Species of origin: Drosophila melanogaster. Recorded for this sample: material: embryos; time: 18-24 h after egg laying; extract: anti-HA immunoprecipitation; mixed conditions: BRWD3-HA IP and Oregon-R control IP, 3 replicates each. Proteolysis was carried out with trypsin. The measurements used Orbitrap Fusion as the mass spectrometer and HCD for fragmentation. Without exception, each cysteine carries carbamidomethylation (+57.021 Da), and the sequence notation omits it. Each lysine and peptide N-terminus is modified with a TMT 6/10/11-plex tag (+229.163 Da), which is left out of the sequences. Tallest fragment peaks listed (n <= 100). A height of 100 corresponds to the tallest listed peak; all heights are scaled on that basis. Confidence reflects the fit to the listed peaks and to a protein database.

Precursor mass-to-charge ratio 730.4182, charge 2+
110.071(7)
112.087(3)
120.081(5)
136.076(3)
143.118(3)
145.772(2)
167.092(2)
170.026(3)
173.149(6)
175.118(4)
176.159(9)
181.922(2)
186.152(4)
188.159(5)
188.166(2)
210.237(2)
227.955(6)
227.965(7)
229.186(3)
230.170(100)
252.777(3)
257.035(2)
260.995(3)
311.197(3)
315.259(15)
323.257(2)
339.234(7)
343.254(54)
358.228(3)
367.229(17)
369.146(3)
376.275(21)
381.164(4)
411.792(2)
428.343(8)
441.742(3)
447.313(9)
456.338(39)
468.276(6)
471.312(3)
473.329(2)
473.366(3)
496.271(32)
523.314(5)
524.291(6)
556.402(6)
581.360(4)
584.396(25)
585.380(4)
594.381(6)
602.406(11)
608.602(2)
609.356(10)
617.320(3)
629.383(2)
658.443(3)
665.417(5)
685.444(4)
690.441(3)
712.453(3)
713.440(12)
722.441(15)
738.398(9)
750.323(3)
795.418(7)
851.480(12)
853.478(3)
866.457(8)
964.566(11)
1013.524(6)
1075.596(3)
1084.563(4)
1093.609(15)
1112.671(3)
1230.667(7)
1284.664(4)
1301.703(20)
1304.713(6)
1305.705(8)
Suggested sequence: HEIEGAFAK 0.99
Modifications: only the fixed ones; Theoretical neutral mass: 1458.8237 Da; Error: -1.2 ppm; Intensity explained: 47%; Measured neutral mass: 1458.822 Da; Residues whose order the peaks leave open: none
Annotation: imm. H (110.071), imm. F (120.081), whole tag (230.170), a1 (339.234), b1 (367.229), y1 (376.275), y2 (447.313), a2 (468.276), b2 (496.271), a3 (581.360), y3 (594.381), b3 (609.356), y4 (665.417), y5 (722.441), b4 (738.398), b5 (795.418), y6 (851.480), b6 (866.457), y7 (964.566), b7 (1013.524), y8-18 (1075.596), b8 (1084.563), y8 (1093.609)